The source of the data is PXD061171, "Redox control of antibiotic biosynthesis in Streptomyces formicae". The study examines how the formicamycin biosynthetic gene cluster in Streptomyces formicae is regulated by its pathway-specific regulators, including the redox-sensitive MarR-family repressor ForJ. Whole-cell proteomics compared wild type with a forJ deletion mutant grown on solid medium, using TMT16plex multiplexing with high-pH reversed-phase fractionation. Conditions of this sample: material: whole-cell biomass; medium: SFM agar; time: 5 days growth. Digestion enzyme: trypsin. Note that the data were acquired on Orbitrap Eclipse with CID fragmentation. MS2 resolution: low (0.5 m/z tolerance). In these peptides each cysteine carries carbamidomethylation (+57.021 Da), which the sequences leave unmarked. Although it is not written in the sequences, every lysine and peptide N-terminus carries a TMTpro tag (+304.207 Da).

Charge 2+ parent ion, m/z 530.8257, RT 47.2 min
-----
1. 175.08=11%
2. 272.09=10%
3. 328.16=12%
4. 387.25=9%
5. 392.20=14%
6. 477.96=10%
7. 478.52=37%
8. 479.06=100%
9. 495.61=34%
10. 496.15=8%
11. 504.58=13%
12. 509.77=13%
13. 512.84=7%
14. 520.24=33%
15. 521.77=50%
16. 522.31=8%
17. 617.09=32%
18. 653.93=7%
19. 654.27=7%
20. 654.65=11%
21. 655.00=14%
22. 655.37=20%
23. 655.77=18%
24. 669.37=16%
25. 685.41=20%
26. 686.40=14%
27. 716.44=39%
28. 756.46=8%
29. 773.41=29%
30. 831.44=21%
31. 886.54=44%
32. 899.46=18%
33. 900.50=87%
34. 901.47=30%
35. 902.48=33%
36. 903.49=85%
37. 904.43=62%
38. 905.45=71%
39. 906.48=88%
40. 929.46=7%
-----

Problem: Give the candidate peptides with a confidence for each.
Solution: SGAPVGLR, 99%

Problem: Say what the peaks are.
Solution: y1 (175.08), y7 (669.37), b1 (392.20), b3 (520.24), b5 (716.44), b6 (773.41), b7 (886.54), y3-NH3 (328.16), p-H2O^2+ (521.77)

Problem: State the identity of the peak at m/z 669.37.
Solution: Peak at m/z 669.37, assigned y7: the last 7 residues (GAPVGLR), charge 1+.